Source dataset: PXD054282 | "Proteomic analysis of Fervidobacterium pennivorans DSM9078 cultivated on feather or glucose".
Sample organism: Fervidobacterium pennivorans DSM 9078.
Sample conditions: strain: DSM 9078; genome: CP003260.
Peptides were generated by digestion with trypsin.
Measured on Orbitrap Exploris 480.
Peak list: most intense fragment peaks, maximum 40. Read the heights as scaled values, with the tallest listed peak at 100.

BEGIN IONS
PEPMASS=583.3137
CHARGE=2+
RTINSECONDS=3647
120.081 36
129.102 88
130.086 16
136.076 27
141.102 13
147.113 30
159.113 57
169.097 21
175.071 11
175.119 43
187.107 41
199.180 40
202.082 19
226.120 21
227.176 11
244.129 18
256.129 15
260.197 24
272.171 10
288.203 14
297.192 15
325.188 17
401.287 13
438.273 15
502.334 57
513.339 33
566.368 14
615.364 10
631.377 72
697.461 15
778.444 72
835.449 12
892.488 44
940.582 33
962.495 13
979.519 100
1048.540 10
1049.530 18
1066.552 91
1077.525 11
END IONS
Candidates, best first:
1. VSSNFETLIR (99%)
PTMs: none
Calculated monoisotopic mass: 1164.6139 Da
Explained intensity: 65%
Backbone bonds with an ion: 9 of 9
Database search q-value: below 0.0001
Cleavage: one end was not made by the enzyme
Assigned peaks: [(120.081, "immonium F"), (159.113, "a2"), (169.097, "b2-H2O"), (175.071, "SS internal"), (175.119, "y1"), (187.107, "b2"), (199.180, "LI-CO internal"), (202.082, "SN internal"), (227.176, "LI internal"), (256.129, "b3-H2O"), (288.203, "y2"), (401.287, "y3"), (502.334, "y4"), (631.377, "y5"), (778.444, "y6"), (892.488, "y7"), (962.495, "y8-NH3"), (979.519, "y8"), (1048.540, "y9-H2O"), (1049.530, "y9-NH3"), (1066.552, "y9")]